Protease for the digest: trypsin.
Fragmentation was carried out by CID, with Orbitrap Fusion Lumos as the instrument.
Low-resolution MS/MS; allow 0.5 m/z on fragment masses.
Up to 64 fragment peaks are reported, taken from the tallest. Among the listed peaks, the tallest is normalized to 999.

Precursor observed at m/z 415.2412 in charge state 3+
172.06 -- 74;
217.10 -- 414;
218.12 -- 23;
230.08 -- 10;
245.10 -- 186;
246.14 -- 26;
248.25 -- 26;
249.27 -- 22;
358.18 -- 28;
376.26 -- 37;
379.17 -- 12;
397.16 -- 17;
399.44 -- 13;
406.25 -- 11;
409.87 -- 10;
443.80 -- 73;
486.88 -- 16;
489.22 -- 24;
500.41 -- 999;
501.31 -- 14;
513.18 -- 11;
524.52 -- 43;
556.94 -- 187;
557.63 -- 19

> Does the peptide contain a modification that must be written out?
Yes, modified as follows: a TMT 6/10/11-plex tag on K8.

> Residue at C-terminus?
It is lysine (K).

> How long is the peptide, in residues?
A total of 8 residues.

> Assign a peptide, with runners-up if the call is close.
- MILEIMHK(tmt), very strong

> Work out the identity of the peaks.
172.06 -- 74 unassigned;
217.10 -- 414 a2;
218.12 -- 23 unassigned;
230.08 -- 10 unassigned;
245.10 -- 186 b2;
246.14 -- 26 unassigned;
248.25 -- 26 unassigned;
249.27 -- 22 unassigned;
358.18 -- 28 b3;
376.26 -- 37 y1;
379.17 -- 12 unassigned;
397.16 -- 17 unassigned;
399.44 -- 13 unassigned;
406.25 -- 11 unassigned;
409.87 -- 10 unassigned;
443.80 -- 73 y5(2+);
486.88 -- 16 unassigned;
489.22 -- 24 unassigned;
500.41 -- 999 y6(2+);
501.31 -- 14 unassigned;
513.18 -- 11 unassigned;
524.52 -- 43 unassigned;
556.94 -- 187 y7(2+);
557.63 -- 19 unassigned

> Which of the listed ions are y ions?
y1, y5, y6 and y7.

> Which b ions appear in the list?
b2 and b3.

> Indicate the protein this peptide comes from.
Insulin-like growth factor 2 mRNA-binding protein 1 (IGF2BP1, Q9NZI8), residues 259 to 266.

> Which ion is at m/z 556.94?
That's y7(2+) at m/z 556.94, in other words the last 7 residues (ILEIMHK), charge 2+.